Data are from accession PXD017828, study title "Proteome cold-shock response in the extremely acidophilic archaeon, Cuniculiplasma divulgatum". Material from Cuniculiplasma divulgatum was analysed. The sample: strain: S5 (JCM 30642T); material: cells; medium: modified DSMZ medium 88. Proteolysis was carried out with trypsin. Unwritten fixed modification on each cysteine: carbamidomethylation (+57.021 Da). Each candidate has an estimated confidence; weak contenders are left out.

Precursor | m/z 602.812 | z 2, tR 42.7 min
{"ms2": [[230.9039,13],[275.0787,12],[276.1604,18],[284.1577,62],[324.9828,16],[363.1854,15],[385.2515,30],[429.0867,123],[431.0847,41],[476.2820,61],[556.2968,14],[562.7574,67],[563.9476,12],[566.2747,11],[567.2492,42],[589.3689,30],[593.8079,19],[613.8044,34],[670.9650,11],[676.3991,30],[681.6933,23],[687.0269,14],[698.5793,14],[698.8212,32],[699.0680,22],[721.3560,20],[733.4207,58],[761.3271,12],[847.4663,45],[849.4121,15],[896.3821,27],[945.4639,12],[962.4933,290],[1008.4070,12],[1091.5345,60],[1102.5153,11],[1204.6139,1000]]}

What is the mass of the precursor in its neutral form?
The expression (m/z − 1.00728) × 2 evaluates to 1203.609 Da.

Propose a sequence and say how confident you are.
IEDNGSISITR
Probability correct: 0.99
Next best: nothing close

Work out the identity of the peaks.
p at 1204.6139; y9 at 962.4933; y4 at 476.2820; y10 at 1091.5345; y7 at 733.4207; y8 at 847.4663; y5 at 589.3689; y6 at 676.3991; p-H2O++ at 593.8079; y9-NH3 at 945.4639

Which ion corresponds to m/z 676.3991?
The peak at m/z 676.3991 comes from y6, that is, the last 6 residues (SISITR), charge 1+.

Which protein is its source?
Uncharacterized protein (CPM_0552, A0A1N5THJ7), residues 81 to 91.